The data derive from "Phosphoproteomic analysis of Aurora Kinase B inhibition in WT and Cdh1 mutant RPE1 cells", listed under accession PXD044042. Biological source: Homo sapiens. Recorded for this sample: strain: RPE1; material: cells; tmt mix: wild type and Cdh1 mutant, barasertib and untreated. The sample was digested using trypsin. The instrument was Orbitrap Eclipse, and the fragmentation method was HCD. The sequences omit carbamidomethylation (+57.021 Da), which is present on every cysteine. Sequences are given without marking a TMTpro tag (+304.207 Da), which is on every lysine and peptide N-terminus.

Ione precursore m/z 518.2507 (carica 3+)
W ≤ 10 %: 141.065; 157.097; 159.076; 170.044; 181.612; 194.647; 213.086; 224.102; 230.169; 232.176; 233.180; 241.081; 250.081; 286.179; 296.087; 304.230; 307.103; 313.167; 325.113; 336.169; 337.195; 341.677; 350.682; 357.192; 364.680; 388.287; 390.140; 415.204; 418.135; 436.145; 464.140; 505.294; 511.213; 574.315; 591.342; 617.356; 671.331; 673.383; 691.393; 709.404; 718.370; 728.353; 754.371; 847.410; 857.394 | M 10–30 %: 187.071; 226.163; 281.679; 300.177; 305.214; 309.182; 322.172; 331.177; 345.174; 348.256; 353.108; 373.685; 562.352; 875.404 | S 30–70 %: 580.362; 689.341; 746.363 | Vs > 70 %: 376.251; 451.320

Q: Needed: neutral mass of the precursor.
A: 1551.730 Da, obtained as 3 × (m/z − 1.00728).

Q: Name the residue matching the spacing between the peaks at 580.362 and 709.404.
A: The match is glutamate (E): gap 129.042, residue mass 129.043.

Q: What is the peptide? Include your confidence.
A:
* AES[Phospho]DGEEK: 99%

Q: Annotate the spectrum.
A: 451.32: y1, 376.25: b1, 580.36: y2, 746.36: b5-H3PO4, 689.34: b4-H3PO4, 305.21: tag ion, 562.35: y2-H2O, 281.68: y2-H2O++, 348.26: a1, 875.40: b6-H3PO4, 187.07: internal GE, 226.16: y1++, 505.29: b2, 159.08: internal GE-CO, 574.32: b3-H3PO4, 709.40: y3, 691.39: y3-H2O

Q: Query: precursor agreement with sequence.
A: Using the theoretical m/z of 518.2511, one obtains an error of -0.8 ppm.

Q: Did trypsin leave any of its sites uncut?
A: No missed sites.

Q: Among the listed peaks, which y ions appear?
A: y1, y2 and y3.

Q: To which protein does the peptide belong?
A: Small subunit processome component 20 homolog (UTP20, O75691), residues 2599 to 2606.